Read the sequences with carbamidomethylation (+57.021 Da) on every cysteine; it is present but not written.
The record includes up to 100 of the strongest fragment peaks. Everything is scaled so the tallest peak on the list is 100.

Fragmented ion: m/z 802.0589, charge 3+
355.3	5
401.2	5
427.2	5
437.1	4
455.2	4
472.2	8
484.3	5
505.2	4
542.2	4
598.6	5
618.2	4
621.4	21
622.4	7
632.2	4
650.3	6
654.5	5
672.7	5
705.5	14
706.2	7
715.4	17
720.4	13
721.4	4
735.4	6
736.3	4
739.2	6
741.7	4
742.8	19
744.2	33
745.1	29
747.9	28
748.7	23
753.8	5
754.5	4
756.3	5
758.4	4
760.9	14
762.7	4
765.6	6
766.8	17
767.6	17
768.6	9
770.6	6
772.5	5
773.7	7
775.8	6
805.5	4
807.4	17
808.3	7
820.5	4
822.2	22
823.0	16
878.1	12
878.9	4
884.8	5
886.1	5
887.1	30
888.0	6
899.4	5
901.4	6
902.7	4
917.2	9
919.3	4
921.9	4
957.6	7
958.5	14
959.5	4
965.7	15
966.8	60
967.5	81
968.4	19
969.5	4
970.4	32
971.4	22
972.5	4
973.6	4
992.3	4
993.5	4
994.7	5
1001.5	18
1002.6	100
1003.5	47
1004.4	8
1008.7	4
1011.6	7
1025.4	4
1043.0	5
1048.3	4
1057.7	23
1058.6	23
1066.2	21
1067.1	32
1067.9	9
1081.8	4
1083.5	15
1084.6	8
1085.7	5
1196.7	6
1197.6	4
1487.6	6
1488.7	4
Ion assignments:
ion	m/z
y3	355.3
y4	484.3
y5	621.4
y6	720.4
y7	807.4
y8	970.4
y9	1083.5
y10	1196.7
y13	1487.6
y16 2+	887.1
y17 2+	966.8
y18 2+	1002.6
b4	401.2
b5	472.2
b6	632.2
b9	917.2
y16-H2O 2+	878.1
y19-H2O 2+	1057.7
y13 2+ or b7-NH3	744.2
y5 iso1	622.4
y6 iso1	721.4
y7 iso1	808.3
y8 iso1	971.4
y9 iso1	1084.6
y10 iso1	1197.6
y13 iso1	1488.7
Candidate: SGQQACEGVGSFLLYSVHEGIR[+10.0083]
Chance of being right: 0.99
Lower-ranked matches: none found
Modified residues: a heavy SILAC label on R22
Share of listed intensity explained: 38%
Cleavages seen: 12 of 21
Source protein: Prolow-density lipoprotein receptor-related protein 1 (LRP1, Q07954)
Position in protein: 1881-1902
Taxon: Homo sapiens
Precursor neutral mass: 2403.155 Da
Residues whose order the peaks leave open: S1-Q4, E7-V9, G10-F12, G20-R22

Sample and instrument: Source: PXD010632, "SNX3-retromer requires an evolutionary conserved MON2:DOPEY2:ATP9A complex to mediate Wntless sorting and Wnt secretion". The analysed material came from Homo sapiens. SILAC-labelled (light/medium/heavy) RPE-1 cells lysed in NP40 buffer; GFP nanotrap immunoisolation; pooled beads eluted in LDS buffer; SDS-PAGE separation; LC-MS/MS on LTQ Orbitrap Velos. The digestion used trypsin. Peptides were fragmented with CID and the spectra were recorded on LTQ Orbitrap Velos. Fragments were measured at unit resolution, so match them within 0.5 m/z.